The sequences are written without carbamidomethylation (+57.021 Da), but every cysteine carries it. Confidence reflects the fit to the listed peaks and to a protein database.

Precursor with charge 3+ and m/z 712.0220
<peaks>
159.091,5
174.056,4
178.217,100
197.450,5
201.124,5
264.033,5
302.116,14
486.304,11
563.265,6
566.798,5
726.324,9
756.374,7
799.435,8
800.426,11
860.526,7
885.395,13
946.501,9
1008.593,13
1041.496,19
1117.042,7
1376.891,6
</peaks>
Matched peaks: 885.395: y(7), 1041.496: y(9), 799.435: b(6), 946.501: b(7), 566.798: b(9)-H2O^2
Sequence: K[+114.0429]SLIDQFFGVEFETTMK
Confidence: 0.90
Other contenders: nothing close
Modifications: a diglycine remnant of ubiquitin on K1 | Chemical formula: C97H148N22O30S | Explained intensity: 20% | Bonds covered: 4 of 16 | Organism: Homo sapiens | Order taken from the database: K1-Q6, G9-V10, E11-K17

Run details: Species: Homo sapiens. Digested with trypsin. Instrument used: Orbitrap Fusion Lumos. Fragmentation used: HCD.